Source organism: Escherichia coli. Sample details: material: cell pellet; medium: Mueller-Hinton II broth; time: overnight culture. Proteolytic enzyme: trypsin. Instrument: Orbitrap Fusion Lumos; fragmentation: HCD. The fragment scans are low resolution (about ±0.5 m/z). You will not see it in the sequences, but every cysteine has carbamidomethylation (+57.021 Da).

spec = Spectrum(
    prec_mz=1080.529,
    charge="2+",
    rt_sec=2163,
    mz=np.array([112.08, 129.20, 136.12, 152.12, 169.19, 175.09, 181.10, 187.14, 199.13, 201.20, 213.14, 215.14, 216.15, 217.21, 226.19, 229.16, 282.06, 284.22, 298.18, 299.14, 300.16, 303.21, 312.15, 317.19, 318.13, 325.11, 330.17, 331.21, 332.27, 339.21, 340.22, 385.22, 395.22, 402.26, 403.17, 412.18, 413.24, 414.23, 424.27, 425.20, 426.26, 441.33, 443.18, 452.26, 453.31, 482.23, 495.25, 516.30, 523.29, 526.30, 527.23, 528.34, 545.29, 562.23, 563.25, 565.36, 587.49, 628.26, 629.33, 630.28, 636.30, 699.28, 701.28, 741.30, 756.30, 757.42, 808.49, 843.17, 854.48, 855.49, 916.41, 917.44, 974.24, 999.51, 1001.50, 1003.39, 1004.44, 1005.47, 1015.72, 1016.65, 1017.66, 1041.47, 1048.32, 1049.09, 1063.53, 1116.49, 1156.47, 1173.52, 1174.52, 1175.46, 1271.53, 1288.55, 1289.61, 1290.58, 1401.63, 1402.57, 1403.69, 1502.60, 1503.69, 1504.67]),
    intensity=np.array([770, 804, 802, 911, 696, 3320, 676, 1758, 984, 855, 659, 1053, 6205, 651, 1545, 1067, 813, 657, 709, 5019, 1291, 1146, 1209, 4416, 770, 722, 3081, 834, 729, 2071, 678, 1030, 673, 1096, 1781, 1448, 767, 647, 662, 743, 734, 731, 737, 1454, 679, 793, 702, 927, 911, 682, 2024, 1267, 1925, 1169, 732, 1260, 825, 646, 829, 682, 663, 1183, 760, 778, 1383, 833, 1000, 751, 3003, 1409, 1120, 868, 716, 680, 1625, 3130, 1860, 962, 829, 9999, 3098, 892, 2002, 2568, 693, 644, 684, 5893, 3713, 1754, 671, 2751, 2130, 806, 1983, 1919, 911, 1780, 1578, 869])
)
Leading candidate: SQTIDLTLDGLSCGHCVKR
How sure: 99%
Mods: only the fixed ones
Share of listed intensity explained: 47%
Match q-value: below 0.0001
Protein: Copper-exporting P-type ATPase (copA, Q8XD24)
Protein's organism: Escherichia coli
Residues the ladder does not order: S1-Q2, I4-D5
Interpreted peaks:
175.09: y1
303.21: y2
402.26: y3
562.23: y4
699.28: y5
756.30: y6
916.41: y7
1003.39: y8
1116.49: y9
1173.52: y10
587.49: y10++
1288.55: y11
1401.63: y12
701.28: y12++
1502.60: y13
808.49: y14++
216.15: b2
317.19: b3
385.22: y3-NH3
1156.47: y10-NH3
1271.53: y11-NH3
199.13: b2-NH3
299.14: b3-H2O
412.18: b4-H2O
527.23: b5-H2O
741.30: b7-H2O
854.48: b8-H2O
545.29: b5 or y4-NH3
757.42: y6 isotope
1004.44: y8 isotope
1174.52: y10 isotope
1289.61: y11 isotope
1402.57: y12 isotope
1503.69: y13 isotope